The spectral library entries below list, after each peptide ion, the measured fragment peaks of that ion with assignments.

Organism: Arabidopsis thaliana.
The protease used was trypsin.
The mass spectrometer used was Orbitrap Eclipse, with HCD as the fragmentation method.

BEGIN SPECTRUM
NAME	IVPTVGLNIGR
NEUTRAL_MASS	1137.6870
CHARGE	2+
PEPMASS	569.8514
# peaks
    86.0972; 42 [immonium L/I]
    120.0820; 19
    124.4633; 6
    136.0758; 6
    147.1901; 6
    171.1148; 34 [int(GL)]
    173.1302; 6
    175.1208; 9 [y1]
    178.4456; 6
    181.0995; 18 [int(PT-H2O)]
    181.6510; 14
    185.1672; 41 [a2]
    199.1102; 29 [int(PT)]
    213.1618; 12 [b2]
    214.8738; 6
    280.1688; 11
    459.2730; 10 [y4]
    463.7817; 100 [y9++]
    468.2735; 8
    485.2865; 12
    572.3629; 8 [y5]
    629.3818; 67 [y6]
    660.1973; 7
    728.4531; 71 [y7]
    784.2114; 6
    829.4998; 41 [y8]
    839.4778; 11
    873.3113; 8
    926.5558; 84 [y9]
END SPECTRUM
Confidence: 99%

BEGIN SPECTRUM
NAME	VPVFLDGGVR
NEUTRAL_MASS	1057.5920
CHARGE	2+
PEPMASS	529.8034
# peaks
    86.0971; 13 [immonium L/I]
    112.6163; 4
    120.0816; 13 [immonium F]
    136.0770; 15
    141.1037; 7
    147.1262; 4
    159.2367; 5
    169.1354; 66 [a2]
    175.1213; 14 [y1]
    193.0620; 5
    197.1307; 71 [b2]
    233.1300; 8
    243.1469; 6
    284.2919; 4
    330.8519; 5
    344.2032; 12 [int(PVF)]
    345.2016; 8
    388.2367; 26 [y4]
    449.2846; 20
    480.2720; 8 [y9++]
    480.7777; 44
    485.2925; 16
    502.3430; 8
    503.2663; 19 [y5]
    517.3804; 6
    616.3494; 17 [y6]
    617.3543; 33
    618.3488; 8
    729.4730; 13
    763.4193; 33 [y7]
    764.4219; 100
    776.4116; 5
    800.5102; 22
    862.4926; 14 [y8]
    863.4934; 51
    897.5685; 7
    960.5485; 15
END SPECTRUM
Confidence: 99%